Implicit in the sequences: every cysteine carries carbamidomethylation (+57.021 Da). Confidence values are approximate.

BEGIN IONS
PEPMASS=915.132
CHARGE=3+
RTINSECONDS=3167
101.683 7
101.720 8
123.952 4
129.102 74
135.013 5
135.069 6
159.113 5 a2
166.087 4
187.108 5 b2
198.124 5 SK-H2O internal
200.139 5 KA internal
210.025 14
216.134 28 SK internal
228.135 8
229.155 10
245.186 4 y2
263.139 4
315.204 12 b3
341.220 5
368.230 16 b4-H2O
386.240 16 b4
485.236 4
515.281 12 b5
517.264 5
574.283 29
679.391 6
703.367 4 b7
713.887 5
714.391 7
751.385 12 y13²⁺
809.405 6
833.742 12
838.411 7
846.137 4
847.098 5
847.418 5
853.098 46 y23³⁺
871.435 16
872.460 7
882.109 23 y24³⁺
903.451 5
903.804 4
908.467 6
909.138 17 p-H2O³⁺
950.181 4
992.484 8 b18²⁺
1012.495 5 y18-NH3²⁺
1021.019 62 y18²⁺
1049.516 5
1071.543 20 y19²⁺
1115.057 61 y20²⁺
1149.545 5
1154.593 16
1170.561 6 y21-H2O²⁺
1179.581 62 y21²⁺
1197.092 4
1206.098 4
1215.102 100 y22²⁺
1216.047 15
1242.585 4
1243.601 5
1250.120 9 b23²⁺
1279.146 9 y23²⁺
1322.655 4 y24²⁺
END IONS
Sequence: VSKAESTPEIAEQRGERDSQTQAIL
Match confidence: probable
Not ruled out: none
Mods: none
Theoretical neutral mass: 2742.3784 Da
Matched intensity: 62%
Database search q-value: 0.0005
Observed mass: 2742.374 Da
Order not shown by the fragments: P8-E12, Q13-D18, S19-A23

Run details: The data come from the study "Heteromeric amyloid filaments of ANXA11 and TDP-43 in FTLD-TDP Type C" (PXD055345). The sample was prepared from Homo sapiens. Enzyme: chymotrypsin. Instrument used: Q Exactive Plus. Fragmentation used: HCD.